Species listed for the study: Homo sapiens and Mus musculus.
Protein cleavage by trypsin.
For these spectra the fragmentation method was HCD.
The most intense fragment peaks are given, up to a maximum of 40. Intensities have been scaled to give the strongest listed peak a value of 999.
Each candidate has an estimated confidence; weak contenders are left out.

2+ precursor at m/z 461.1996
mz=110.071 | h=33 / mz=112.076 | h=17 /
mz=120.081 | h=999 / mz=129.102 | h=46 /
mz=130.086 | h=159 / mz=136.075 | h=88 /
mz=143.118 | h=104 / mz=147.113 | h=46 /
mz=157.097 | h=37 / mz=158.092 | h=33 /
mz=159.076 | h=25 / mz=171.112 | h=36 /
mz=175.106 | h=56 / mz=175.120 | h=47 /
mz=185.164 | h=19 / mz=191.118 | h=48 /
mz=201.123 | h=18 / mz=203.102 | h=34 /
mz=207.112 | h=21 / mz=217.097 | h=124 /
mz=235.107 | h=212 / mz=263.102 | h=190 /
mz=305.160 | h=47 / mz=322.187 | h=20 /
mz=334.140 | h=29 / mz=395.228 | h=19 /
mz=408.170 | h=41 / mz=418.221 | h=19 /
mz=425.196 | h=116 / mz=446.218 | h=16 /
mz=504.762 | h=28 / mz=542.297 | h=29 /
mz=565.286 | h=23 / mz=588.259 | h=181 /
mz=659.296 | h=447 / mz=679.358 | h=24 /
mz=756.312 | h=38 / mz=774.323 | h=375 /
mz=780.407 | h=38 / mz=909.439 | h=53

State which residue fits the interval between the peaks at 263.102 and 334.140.
The residue mass of alanine (A) is 71.037, which matches the gap of 71.038.

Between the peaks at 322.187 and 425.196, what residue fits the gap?
Difference 103.009, in line with cysteine (C) (residue mass 103.009).

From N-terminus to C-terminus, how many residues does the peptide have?
Residue count: 7.

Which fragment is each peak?
175.120 (y1 +R), 322.187 (y2 +F), 425.196 (y3 +C), 588.259 (y4 +Y), 659.296 (y5 +A), 774.323 (y6 +D), 263.102 (b2 +FD), 334.140 (b3 +A), 158.092 (y1-NH3), 305.160 (y2-NH3), 408.170 (y3-NH3), 756.312 (y6-H2O), 235.107 (a2), 120.081 (imm. F), 136.075 (imm. Y)

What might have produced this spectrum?
FDAYCFR, confident

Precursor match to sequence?
The expected m/z is 461.1998, making the error -0.5 ppm.

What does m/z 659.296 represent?
That peak, m/z 659.296, is y5: the last 5 residues (AYCFR), charge 1+.

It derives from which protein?
Neurocan core protein (NCAN, O14594, Homo sapiens), residues 351 to 357; the same sequence is also encoded elsewhere (other genes: 1).